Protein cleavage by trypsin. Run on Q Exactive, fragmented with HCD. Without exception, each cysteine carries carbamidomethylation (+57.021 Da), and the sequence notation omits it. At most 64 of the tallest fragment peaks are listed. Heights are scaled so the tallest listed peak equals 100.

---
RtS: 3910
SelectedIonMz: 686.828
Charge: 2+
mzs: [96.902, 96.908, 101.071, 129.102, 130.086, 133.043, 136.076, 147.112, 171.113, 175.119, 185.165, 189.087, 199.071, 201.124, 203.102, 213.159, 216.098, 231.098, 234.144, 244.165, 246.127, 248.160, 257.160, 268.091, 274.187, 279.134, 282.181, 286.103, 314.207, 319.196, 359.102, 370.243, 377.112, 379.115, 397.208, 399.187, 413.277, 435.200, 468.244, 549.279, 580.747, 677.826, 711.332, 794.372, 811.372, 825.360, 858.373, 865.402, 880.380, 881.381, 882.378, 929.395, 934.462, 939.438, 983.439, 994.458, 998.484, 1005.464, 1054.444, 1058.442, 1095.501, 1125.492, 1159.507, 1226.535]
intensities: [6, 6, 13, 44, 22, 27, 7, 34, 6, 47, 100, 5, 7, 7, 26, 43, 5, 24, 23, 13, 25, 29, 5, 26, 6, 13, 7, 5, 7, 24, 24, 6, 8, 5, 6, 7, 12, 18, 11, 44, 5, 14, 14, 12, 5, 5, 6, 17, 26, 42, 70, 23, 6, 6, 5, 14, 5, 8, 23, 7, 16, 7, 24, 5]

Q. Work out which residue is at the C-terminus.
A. K = lysine.

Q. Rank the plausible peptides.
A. RYDAFGTAGN[Deamidated]ATK 98%

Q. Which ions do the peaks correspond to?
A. 129.102: y1-H2O | 130.086: y1-NH3 | 136.076: immonium Y | 147.112: y1 | 248.160: y2 | 319.196: y3 | 435.200: b3 | 677.826: prec-H2O^2 | 811.372: b7 | 939.438: b9 | 1054.444: b10 | 1125.492: b11 | 1226.535: b12

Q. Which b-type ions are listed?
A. b3, b7, b9, b10, b11 and b12.

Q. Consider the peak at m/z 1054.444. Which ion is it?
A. Identity of m/z 1054.444: b10 - the first 10 residues (RYDAFGTAGN), charge 1+.

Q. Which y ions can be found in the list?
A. y1, y2 and y3.

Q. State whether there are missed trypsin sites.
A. 1 left uncut: after R1.